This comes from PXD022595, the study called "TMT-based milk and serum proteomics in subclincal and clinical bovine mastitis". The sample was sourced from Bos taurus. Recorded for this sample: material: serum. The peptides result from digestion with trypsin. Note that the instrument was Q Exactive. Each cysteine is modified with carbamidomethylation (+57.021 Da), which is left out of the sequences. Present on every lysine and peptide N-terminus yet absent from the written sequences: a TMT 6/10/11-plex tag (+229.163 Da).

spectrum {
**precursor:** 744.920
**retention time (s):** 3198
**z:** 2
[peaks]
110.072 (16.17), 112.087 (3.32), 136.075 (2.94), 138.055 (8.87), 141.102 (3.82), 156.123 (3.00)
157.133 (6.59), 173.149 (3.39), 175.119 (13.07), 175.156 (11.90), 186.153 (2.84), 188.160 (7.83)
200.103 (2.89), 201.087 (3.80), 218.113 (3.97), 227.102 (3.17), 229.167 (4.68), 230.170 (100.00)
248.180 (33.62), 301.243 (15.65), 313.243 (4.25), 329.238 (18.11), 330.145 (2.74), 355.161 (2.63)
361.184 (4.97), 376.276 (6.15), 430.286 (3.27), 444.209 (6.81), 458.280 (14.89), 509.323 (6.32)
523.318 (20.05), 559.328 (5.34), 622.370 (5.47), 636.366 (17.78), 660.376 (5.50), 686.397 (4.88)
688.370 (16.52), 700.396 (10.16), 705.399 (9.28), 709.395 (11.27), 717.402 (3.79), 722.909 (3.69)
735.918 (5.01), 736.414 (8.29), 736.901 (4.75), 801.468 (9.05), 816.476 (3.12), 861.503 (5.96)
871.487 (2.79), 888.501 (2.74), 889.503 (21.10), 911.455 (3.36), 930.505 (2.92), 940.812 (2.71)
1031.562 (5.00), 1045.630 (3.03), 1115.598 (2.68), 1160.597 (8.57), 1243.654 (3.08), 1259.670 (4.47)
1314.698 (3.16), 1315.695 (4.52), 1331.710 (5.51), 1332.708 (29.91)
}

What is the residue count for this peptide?
Its length is 9 residues.

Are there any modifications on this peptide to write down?
No, none to report.

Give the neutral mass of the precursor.
1487.825 Da, where the mass equals 2 times (m/z − 1.00728).

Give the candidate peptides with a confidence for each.
1. VETEKPEQA, confident, 99%

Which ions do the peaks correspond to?
y2 (218.113) | y4 (444.209) | y5 (801.468) | y6 (930.505) | y7 (1031.562) | y8 (1160.597) | b1 (329.238) | b2 (458.280) | b3 (559.328) | b4 (688.370) | b5 (1045.630) | b5^2+ (523.318) | b7^2+ (636.366) | b8^2+ (700.396) | y2-H2O (200.103) | y2-NH3 (201.087) | a1 (301.243) | a2 (430.286) | a4 (660.376) | parent-H2O^2+ (735.918) | internal PEQ (355.161) | internal ETEK (717.402) | intact tag (230.170) | parent-H2O^2+ iso1 (736.414)

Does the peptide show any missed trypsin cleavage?
No site was missed.

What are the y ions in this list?
y2, y4, y5, y6, y7 and y8.

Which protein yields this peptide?
Protein HP-20 homolog (Q2KIT0), residues 172 to 180.

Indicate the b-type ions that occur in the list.
b1, b2, b3, b4, b5, b7 and b8.